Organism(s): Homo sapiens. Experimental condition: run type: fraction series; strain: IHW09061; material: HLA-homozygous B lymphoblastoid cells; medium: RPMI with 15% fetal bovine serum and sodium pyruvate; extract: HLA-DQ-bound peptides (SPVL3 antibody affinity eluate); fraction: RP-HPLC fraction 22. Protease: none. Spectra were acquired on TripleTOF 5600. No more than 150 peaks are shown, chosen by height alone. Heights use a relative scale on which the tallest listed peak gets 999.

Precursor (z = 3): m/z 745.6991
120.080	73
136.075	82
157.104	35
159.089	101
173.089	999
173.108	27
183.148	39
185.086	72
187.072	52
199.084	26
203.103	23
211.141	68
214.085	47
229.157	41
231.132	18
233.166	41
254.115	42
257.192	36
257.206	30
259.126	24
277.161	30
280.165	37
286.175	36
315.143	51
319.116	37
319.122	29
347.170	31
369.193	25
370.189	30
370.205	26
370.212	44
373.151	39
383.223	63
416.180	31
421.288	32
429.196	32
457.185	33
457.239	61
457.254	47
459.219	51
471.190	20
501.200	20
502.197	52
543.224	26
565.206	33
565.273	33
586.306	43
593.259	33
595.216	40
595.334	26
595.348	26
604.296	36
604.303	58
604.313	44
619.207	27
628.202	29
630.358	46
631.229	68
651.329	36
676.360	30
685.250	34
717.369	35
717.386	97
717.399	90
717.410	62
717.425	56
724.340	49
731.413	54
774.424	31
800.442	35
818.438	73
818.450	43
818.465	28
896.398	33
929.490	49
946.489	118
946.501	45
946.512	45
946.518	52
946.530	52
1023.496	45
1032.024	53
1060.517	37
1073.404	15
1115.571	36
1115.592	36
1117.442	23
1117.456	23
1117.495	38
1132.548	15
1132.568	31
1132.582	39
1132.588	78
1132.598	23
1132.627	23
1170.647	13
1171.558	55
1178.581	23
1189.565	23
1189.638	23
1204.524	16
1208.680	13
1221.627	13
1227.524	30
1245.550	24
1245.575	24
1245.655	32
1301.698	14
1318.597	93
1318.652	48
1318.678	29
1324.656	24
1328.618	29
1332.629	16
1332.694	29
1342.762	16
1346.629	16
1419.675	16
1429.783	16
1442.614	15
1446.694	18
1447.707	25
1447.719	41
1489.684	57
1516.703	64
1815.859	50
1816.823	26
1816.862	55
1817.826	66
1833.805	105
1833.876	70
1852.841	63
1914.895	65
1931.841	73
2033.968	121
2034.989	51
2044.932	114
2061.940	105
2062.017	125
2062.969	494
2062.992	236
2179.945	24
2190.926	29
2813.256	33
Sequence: SPSGKFITQWGEESSGSSPLPG
Confidence: very high, 99%
PTMs: none; Molecular formula: C98H147N25O35; Explained intensity: 48%; Cleavages seen: 13 of 21; Protein: Peptidyl-glycine alpha-amidating monooxygenase (PAM, P19021); Residues: 660-681; Organism: Homo sapiens; Measured neutral mass: 2234.075 Da; Residues the ladder does not order: S1-P2, S3-K5, S14-S18, P21-G22
What each peak is: 120.080 = immonium F, 159.089 = immonium W, 173.089 = y2+, 183.148 = int(PL-CO), 185.086 = b2+, 187.072 = int(GE), 211.141 = int(PL), 254.115 = b3-H2O+, 286.175 = y3+, 315.143 = int(QW), 319.122 = int(SSGS), 370.212 = int(PSGK), 373.151 = int(WGE), 383.223 = y4+, 457.239 = b5+, 502.197 = int(WGEE), 586.306 = b6-H2O+, 604.313 = b6+, 630.358 = int(PSGKFI), 651.329 = b12-NH3++, 717.399 = b7+, 724.340 = b13++, 800.442 = b8-H2O+, 818.438 = b8+, 929.490 = b9-NH3+, 946.501 = b9+, 1023.496 = b20-NH3++, 1032.024 = b20++, 1115.571 = b10-NH3+, 1132.582 = b10+, 1171.558 = b11-H2O+, 1189.565 = b11+, 1318.652 = b12+, 1419.675 = a13+, 1447.719 = b13+, 1516.703 = b14-H2O+, 1852.841 = b18+, 1931.841 = b19-H2O+, 2033.968 = y20-NH3+, 2034.989 = a20+, 2044.932 = b20-H2O+, 2062.969 = b20+